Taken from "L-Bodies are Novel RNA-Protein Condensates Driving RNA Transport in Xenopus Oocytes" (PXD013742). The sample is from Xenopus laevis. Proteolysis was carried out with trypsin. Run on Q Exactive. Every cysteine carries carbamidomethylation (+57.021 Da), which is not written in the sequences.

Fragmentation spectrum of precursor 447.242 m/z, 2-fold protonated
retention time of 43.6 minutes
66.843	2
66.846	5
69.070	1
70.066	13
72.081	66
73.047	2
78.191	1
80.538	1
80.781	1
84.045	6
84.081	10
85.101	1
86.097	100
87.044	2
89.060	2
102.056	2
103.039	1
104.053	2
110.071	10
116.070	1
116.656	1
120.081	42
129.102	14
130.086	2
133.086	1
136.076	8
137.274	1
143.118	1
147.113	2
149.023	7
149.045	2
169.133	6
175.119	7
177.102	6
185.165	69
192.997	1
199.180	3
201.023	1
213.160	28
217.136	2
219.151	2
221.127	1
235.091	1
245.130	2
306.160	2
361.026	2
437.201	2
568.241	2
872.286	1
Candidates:
- VLLMMMR (prob. 95%)
Monoisotopic mass: 892.4697 Da; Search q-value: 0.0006; Source protein: U8 snoRNA-decapping enzyme (nudt16, Q6TEC1); Residues: 57-63; Species: Xenopus laevis; Order taken from the database: V1-L2
Marked peaks: y1 (175.12) | y2 (306.16) | y3 (437.20) | y4 (568.24) | b2 (213.16) | a2 (185.17) | internal-LM-CO (217.14) | internal-LM (245.13) | immonium V (72.08) | immonium L/I (86.10) | immonium M (104.05)